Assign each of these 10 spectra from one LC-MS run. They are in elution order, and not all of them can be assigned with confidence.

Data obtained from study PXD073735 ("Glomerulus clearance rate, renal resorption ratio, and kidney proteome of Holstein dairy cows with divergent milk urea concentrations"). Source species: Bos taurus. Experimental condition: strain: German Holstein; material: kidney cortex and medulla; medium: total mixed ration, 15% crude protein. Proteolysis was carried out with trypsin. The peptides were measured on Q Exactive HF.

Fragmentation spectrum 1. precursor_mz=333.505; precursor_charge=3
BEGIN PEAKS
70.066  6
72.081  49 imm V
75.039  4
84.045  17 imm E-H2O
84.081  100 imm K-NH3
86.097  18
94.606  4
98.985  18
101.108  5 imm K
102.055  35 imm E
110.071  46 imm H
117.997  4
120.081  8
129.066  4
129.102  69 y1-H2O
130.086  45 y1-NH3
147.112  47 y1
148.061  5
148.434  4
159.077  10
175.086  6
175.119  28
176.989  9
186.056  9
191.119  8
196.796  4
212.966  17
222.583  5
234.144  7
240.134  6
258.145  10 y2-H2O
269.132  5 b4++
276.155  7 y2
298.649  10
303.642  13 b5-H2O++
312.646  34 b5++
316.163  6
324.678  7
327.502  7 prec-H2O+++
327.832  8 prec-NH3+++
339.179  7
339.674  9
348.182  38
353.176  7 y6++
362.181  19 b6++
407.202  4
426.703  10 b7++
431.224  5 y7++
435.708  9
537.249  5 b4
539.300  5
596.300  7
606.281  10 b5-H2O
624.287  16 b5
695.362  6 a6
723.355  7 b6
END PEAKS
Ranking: {"HRENSVEK": 0.99}
Measured neutral mass: 997.493 Da

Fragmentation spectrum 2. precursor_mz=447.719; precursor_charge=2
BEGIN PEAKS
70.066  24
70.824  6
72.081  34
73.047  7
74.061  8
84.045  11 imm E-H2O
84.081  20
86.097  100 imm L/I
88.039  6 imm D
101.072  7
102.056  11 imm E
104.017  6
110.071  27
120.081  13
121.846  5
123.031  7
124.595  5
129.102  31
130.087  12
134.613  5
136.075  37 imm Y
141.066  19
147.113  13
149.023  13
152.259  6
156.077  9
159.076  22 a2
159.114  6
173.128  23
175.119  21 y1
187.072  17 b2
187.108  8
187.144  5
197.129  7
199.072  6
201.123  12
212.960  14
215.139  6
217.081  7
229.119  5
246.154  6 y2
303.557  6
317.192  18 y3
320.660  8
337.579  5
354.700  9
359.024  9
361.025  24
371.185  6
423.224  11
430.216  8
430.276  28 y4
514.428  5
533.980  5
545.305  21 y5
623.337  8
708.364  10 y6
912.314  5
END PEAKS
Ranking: {"GEYDIAAR": 0.99}
Measured neutral mass: 893.423 Da

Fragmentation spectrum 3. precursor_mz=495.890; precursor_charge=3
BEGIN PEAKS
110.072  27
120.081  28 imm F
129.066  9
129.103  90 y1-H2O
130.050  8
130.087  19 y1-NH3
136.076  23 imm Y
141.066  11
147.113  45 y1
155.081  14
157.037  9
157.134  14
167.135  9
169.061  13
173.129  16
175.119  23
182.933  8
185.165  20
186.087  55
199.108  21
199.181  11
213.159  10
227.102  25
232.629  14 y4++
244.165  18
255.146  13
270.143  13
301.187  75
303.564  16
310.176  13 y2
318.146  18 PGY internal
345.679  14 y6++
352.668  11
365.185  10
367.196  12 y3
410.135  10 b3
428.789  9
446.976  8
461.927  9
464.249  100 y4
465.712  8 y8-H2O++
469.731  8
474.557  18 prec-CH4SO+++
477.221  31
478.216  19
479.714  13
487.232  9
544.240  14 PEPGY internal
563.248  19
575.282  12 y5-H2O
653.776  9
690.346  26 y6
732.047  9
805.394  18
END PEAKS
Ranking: {"M(+15.99)DFKEEPEPGYK": 0.99}
Measured neutral mass: 1484.648 Da

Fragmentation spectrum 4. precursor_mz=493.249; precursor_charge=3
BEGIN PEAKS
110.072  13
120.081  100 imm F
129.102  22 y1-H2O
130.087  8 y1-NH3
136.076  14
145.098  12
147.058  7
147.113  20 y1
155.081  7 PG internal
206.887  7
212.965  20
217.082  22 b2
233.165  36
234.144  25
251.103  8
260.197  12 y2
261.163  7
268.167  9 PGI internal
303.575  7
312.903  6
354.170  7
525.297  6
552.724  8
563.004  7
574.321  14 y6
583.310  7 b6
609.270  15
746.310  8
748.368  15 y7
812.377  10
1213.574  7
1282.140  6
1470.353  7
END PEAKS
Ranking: {"SEVPGIFC(+71.04)AGADLK": 0.90}
Measured neutral mass: 1476.725 Da

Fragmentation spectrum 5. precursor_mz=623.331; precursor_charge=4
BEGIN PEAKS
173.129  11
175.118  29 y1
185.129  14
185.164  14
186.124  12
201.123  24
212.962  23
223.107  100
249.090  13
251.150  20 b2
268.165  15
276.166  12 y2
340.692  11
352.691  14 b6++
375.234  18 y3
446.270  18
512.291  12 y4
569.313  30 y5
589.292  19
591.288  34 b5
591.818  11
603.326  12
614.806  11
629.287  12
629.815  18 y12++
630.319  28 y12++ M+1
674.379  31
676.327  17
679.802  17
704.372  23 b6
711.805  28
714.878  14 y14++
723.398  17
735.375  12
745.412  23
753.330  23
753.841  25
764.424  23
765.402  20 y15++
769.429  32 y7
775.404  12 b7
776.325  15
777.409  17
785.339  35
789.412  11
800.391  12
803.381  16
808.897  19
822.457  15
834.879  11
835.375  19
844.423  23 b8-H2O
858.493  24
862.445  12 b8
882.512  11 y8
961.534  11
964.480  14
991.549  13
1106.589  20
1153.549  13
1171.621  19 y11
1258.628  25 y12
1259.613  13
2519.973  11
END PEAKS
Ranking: {"HLPDQLASVTGISSSDLSLGHVTR": 0.99}
Measured neutral mass: 2489.295 Da

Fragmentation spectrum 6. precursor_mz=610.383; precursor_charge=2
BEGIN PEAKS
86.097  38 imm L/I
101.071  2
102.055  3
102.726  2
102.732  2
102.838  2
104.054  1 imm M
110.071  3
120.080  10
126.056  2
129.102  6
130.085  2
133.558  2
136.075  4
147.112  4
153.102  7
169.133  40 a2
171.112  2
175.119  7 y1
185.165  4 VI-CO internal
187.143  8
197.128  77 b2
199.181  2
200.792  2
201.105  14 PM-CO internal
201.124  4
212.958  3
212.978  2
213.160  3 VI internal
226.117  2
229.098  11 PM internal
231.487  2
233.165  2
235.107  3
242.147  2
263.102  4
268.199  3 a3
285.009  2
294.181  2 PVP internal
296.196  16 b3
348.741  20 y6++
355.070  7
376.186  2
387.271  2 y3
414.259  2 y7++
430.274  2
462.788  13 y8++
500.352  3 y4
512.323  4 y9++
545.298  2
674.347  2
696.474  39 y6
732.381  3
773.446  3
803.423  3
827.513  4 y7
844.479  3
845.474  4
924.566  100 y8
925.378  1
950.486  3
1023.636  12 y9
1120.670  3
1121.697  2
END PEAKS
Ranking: {"VPVPMPVIVLR": 0.99}
Measured neutral mass: 1218.751 Da

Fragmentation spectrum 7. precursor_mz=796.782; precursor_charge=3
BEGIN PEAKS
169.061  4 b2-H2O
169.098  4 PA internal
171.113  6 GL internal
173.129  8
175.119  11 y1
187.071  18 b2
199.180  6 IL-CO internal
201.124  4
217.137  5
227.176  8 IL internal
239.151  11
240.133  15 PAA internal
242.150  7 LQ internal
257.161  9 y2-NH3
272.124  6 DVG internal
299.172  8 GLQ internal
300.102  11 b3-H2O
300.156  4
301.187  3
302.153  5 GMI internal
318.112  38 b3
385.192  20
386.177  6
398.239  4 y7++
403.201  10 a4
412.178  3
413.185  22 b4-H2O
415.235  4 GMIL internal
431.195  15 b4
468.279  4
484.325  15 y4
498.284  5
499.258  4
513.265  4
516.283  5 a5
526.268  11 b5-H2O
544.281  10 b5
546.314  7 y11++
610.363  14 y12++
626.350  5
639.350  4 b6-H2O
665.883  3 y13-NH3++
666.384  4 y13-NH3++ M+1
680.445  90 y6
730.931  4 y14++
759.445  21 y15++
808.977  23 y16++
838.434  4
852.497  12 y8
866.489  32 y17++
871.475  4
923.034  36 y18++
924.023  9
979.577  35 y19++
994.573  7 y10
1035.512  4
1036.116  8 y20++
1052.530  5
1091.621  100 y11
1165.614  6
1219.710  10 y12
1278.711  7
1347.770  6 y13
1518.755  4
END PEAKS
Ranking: {"EGMILLDVGLQKPAAGDPVPLVR": 0.50, "EGMILLDVGLQKPAAGDPVPIVR": 0.50}
I/L variants: identical fragment masses.
Measured neutral mass: 2387.324 Da

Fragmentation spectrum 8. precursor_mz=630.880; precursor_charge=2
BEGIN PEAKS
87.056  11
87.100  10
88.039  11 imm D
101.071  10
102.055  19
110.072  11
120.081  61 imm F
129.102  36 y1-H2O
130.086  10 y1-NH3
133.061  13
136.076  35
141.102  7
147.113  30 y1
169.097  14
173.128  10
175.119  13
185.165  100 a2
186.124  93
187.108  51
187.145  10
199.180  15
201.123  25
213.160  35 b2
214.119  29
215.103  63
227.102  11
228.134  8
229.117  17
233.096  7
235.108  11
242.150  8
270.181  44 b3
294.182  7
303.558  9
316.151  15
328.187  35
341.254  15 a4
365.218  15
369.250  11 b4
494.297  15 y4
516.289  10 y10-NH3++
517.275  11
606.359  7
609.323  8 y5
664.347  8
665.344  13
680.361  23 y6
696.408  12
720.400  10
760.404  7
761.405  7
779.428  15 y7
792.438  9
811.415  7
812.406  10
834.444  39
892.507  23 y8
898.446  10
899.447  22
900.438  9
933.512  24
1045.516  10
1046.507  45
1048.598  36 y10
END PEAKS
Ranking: {"VIGVLVADFSLK": 0.99}
Measured neutral mass: 1259.745 Da

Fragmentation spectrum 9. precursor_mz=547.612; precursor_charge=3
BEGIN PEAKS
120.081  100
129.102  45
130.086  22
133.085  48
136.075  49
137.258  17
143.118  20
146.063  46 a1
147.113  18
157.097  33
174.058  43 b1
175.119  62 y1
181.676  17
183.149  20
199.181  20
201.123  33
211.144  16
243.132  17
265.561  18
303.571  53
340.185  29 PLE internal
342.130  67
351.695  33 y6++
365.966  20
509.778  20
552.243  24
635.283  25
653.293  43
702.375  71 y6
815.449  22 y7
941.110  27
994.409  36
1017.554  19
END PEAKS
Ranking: {"(+42.01)-MEPSPLELPTDTLR": 0.90}
Measured neutral mass: 1639.814 Da

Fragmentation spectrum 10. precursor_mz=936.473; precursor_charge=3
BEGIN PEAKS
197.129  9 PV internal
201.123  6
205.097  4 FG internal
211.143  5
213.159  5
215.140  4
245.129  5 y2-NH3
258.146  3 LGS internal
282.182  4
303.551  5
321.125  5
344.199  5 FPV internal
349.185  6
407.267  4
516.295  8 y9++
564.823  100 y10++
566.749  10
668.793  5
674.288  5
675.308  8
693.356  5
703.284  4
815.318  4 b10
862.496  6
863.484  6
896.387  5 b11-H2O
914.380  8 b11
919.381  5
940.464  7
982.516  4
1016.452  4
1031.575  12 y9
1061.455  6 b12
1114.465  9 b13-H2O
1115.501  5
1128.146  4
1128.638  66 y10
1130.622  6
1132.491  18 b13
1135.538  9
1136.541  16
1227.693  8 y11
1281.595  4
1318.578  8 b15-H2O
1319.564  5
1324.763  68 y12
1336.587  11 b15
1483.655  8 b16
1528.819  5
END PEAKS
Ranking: {"GPAGSGGSEDVFAFGFPVPPFLLELGSR": 0.90}
Measured neutral mass: 2806.397 Da